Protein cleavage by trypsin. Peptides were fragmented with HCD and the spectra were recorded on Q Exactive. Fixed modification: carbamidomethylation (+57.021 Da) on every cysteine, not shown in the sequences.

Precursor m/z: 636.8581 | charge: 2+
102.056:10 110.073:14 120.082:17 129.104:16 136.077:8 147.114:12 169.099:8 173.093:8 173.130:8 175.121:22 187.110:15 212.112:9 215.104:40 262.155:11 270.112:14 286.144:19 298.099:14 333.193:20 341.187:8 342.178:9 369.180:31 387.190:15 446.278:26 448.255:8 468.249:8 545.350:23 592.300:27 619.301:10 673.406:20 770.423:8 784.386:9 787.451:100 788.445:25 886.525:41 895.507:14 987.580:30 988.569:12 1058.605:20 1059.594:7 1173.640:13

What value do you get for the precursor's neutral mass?
1271.702 Da, the result of (m/z minus 1.00728) times 2.

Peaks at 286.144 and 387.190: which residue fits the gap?
The interval measures 101.046 and matches threonine (T), residue mass 101.048.

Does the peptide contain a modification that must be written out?
No modification to report.

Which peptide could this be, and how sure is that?
VDATVNQVLASR (99%)

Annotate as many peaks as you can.
y1: 175.121
y2: 262.155
y3: 333.193
y4: 446.278
y5: 545.350
y6: 673.406
y7: 787.451
y8: 886.525
y9: 987.580
y10: 1058.605
y11: 1173.640
b2: 215.104
b3: 286.144
b4: 387.190
y7-NH3: 770.423
b4-H2O: 369.180
b5-H2O: 468.249
a2: 187.110
internal-AT: 173.093

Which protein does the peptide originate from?
Protein disulfide-isomerase A6 (PDIA6, Q15084), residues 220 to 231.

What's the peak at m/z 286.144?
Identity of m/z 286.144: b3 - the first 3 residues (VDA), charge 1+.